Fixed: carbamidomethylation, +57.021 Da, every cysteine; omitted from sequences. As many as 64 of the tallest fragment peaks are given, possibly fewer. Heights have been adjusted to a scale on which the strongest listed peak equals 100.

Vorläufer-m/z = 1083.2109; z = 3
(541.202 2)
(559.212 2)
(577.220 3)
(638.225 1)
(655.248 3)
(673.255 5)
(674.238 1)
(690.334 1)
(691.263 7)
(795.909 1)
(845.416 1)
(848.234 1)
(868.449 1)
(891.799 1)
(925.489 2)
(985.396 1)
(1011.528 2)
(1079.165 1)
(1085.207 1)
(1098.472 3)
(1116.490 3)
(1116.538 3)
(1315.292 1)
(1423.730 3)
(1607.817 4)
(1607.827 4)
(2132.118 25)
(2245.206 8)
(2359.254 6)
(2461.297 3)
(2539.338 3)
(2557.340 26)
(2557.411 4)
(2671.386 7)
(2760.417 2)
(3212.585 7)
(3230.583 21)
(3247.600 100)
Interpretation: ESWSSNPTNLPSVLQQIHLPITDQNLCR
Match confidence: 90%
Error: +0.5 ppm
Intensity explained: 69%
Bond coverage: 9 of 27
Observed mass: 3246.611 Da
Marked peaks:
559.212: b5-H2O
577.220: b5
673.255: b6-H2O
674.238: b6-NH3
690.334: y5
691.263: b6
795.909: y13-NH3++
868.449: y14++
985.396: b9-H2O
1098.472: b10-H2O
1116.490: b10
1116.538: y9
1607.827: y13
2245.206: y19
2359.254: y20
2539.338: y22-H2O
2557.340: y22
2671.386: y23
3247.600: p

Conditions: Protease: trypsin. The peptides were measured on timsTOF Pro.